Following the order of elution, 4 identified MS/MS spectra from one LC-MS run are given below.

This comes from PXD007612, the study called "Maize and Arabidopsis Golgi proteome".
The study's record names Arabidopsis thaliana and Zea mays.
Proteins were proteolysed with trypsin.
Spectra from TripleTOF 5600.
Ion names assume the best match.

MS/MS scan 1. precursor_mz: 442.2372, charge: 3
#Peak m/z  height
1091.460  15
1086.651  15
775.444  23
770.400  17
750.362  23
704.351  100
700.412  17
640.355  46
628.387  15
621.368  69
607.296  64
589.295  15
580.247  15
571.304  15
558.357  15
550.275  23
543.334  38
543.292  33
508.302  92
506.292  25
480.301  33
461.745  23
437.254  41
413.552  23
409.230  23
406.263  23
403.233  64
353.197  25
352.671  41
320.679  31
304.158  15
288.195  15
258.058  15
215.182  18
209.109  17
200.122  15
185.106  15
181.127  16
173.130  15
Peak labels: 304.158: y2 | 403.233: y3 | 550.275: y4 | 607.296: y5 | 704.351: y6 | 352.671: y6^2 | 409.230: b4 | 508.302: b5 | 621.368: b6 | 775.444: b8 | 461.745: b9^2 | 543.292: y5-64 | 589.295: y5-18 | 640.355: y6-64 | 320.679: y6-64^2 | 700.412: b7-18 | 173.130: a2 | 480.301: a5 | 209.109: internal-HA
Rank 1: VTHAVLPGM[Oxidation]VER, 90%
Mods: oxidation on M9
Explained intensity: 65%
Cleavages seen: 7 of 11
Protein match: 3-ketoacyl reductase GL8B (LOC103653730, Q6A4M2)
Neutral mass: 1323.690 Da
Stretches of unproven order: V1-A4, E11-R12

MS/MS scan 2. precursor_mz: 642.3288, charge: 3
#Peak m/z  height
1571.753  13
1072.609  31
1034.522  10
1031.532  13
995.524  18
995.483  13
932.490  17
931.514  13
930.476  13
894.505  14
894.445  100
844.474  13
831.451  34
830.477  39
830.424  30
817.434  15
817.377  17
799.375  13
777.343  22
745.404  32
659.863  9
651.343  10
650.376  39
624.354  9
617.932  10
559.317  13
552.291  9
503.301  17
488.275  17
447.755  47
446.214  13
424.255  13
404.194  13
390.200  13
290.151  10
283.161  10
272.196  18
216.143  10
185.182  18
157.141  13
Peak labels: 503.301: y4 | 650.376: y5 | 894.445: y7 | 995.483: y8 | 817.377: b10 | 930.476: b11 | 1031.532: b12 | 390.200: y6-18^2 | 931.514: y8-64 | 424.255: b5-64 | 799.375: b10-18
Rank 1: ALGM[Oxidation]VAGGSGITPM[Oxidation]FQVTR, 85%
Mods: oxidation on M4 and oxidation on M14
Explained intensity: 34%
Cleavages seen: 5 of 18
Neutral mass: 1923.965 Da
Stretches of unproven order: A1-G10, P13-M14, Q16-R19

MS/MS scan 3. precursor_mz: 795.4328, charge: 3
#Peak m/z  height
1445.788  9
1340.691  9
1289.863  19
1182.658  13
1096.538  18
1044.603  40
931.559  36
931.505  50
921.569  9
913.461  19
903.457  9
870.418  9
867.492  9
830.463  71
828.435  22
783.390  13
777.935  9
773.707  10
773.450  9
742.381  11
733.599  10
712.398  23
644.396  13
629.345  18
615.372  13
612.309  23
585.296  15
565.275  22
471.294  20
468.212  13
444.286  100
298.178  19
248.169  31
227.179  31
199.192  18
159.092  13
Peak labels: 248.169: y2 | 444.286: y4 | 644.396: y6 | 773.450: y7 | 830.463: y8 | 931.505: y9 | 1044.603: y10 | 1445.788: y14 | 227.179: b2 | 712.398: b7 | 1182.658: b11 | 1340.691: b13 | 777.935: b15^2 | 828.435: y16-17^2 | 921.569: b9-18 | 298.178: internal-SLP
Rank 1: LLEGDALKVDQSALTGESLPVTK, 90%
Mods: none
Explained intensity: 59%
Cleavages seen: 11 of 22
Neutral mass: 2383.277 Da
Stretches of unproven order: E3-L7, K8-V9, D10-Q11, S12-A13, S18-L19, P20-V21, T22-K23

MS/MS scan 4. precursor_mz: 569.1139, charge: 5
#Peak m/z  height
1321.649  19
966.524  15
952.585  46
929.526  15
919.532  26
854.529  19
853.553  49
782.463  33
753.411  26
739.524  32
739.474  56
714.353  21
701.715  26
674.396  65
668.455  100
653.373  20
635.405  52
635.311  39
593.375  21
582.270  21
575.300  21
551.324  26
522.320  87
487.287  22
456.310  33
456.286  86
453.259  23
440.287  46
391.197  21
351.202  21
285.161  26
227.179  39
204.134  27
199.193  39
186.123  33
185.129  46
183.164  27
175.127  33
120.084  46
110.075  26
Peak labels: 175.127: y1 | 522.320: y4 | 635.405: y5 | 782.463: y6 | 919.532: y7 | 701.715: y18^3 | 227.179: b2 | 440.287: b4 | 593.375: b6-17 | 110.075: imm H | 120.084: imm F
Rank 1: IINVIGEPIDEKGDITTNHFLPIHR, 90%
Mods: none
Explained intensity: 30%
Cleavages seen: 8 of 24
Neutral mass: 2840.533 Da
Stretches of unproven order: N3-V4, I5-E7, P8-N18, P22-H24